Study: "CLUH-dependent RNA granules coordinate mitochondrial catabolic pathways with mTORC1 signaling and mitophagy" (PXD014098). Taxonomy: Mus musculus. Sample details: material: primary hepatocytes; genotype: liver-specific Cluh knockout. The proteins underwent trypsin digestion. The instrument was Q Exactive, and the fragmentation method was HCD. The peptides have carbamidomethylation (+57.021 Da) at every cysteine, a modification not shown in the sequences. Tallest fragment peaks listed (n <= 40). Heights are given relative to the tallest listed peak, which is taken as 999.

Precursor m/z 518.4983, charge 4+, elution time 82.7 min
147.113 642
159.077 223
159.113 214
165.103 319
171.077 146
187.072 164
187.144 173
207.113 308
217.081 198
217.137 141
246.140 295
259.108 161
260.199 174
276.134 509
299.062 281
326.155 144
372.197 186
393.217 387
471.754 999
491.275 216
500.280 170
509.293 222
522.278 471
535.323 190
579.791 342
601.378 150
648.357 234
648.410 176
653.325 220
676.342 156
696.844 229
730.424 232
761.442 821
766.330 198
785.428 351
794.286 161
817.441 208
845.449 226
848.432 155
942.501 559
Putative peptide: GRGTFCSFDTPDEAIRNK [high]
Modified residues: only the fixed ones; Chemical formula: C87H135N27O30S; Precursor error: +2.5 ppm; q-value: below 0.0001; From protein: 4-aminobutyrate aminotransferase, mitochondrial (Abat, P61922); Taxon: Mus musculus; Neutral mass: 2069.964 Da; Residues the ladder does not order: G1-T4, F5-C6, A14-N17
Assigned peaks:
  147.113 y1
  601.378 y5
  730.424 y6
  845.449 y7
  942.501 y8
  471.754 y8 2+
  522.278 y9 2+
  579.791 y10 2+
  653.325 y11 2+
  696.844 y12 2+
  372.197 b4
  766.330 b7